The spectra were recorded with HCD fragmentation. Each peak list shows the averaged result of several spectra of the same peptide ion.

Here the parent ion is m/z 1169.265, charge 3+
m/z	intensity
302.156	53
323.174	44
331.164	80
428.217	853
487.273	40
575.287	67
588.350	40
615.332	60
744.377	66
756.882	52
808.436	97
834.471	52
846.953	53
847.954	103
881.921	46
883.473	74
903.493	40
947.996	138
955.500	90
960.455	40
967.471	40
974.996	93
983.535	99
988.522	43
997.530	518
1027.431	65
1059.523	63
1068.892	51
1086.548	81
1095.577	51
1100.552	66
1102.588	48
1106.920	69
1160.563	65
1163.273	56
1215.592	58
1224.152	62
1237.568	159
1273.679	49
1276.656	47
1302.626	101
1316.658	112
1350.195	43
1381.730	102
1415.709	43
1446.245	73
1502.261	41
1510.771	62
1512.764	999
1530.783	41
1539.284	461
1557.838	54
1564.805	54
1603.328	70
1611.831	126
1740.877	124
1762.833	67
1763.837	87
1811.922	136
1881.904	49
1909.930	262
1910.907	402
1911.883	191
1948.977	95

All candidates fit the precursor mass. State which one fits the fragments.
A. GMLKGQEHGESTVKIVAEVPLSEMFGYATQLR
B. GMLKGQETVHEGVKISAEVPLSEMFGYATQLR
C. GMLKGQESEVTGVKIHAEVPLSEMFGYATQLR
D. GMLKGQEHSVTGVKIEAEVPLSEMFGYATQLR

C = GMLKGQESEVTGVKIHAEVPLSEMFGYATQLR. b and y ions matched: 24 for A, 23 for B, 33 for C and 23 for D.

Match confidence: firm
Ions assigned:
302.156 → b3
487.273 → b5
588.350 → y5
615.332 → b6
744.377 → b7
756.882 → y13 2+
808.436 → y7
847.954 → b16 2+
883.473 → b17 2+
947.996 → b18 2+
955.500 → y8
960.455 → b9
974.996 → y17 2+
988.522 → b19-H2O 2+
997.530 → b19 2+
1059.523 → b10
1068.892 → y29 3+
1086.548 → y9
1095.577 → y19 2+
1102.588 → b21 2+
1160.563 → b11
1163.273 → parent-H2O 3+
1215.592 → y10
1224.152 → y22 2+
1273.679 → y23 2+
1302.626 → y11
1316.658 → b13
1381.730 → y25 2+
1415.709 → y12
1446.245 → y26 2+
1512.764 → y13
1557.838 → b15
1611.831 → y14
1740.877 → y15
1811.922 → y16
1948.977 → y17